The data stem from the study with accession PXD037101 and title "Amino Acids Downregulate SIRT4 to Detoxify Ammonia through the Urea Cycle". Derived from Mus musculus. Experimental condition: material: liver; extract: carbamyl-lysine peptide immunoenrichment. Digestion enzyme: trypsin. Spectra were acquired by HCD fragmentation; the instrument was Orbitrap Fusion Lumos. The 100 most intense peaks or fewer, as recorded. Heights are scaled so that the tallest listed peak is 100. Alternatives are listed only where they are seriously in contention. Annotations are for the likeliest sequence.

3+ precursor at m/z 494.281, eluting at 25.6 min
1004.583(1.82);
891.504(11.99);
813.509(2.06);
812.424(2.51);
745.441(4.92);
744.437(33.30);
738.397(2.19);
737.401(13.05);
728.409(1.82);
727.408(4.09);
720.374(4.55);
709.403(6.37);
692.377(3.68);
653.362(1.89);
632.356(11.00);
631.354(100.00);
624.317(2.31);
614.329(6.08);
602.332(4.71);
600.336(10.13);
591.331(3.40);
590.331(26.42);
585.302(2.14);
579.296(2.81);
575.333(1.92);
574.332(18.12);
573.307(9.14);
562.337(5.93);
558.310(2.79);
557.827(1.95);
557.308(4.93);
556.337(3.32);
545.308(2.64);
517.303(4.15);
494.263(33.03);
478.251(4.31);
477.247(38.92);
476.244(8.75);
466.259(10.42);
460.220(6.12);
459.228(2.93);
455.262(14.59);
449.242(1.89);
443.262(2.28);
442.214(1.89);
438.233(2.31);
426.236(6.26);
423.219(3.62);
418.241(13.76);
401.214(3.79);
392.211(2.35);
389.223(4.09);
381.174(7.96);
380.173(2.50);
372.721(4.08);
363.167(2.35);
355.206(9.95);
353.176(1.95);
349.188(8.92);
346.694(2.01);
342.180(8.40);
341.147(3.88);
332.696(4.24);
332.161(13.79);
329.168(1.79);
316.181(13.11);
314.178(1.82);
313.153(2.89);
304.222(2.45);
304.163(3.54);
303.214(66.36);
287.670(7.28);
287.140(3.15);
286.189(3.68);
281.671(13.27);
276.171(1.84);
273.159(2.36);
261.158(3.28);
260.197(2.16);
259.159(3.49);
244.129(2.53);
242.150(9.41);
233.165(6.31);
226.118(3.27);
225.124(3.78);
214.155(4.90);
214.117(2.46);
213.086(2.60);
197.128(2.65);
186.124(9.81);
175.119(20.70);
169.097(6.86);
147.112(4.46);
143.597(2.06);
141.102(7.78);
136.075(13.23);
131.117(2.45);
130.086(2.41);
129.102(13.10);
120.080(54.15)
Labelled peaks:
631.354 → y6
303.214 → y2
120.080 → Imm-F
477.247 → b3
744.437 → y7
590.331 → b4
175.119 → y1
574.332 → y5
332.161 → b2-NH3
418.241 → y3
136.075 → Imm-Y
316.181 → y6++
737.401 → b5
891.504 → y8
632.356 → y6 iso1
242.150 → internal QI
573.307 → b4-NH3
349.188 → b2
287.670 → y5++
709.403 → a5
233.165 → internal IF-CO
460.220 → b3-NH3
614.329 → y6-NH3
562.337 → a4
557.308 → y5-NH3
745.441 → y7 iso1
214.155 → internal QI-CO
720.374 → b5-NH3
478.251 → b3 iso1
727.408 → y7-NH3
372.721 → y7++
401.214 → y3-NH3
286.189 → y2-NH3
259.159 → y4++
591.331 → b4 iso1
261.158 → internal IF
558.310 → y5-NH3 iso1
244.129 → internal DK
738.397 → b5 iso1
143.597 → y2-NH3++
557.827 → y10-H2O++
575.333 → y5 iso1
1004.583 → y9
728.409 → y7-NH3 iso1
Best match: YK[Carbamidomethyl]QIFLGGVDKR
Estimated probability: 35%
Alternative assignments: [Carbamidomethyl]-YKQIFLGGVDKR (35%)
The doubt is over which residue is modified.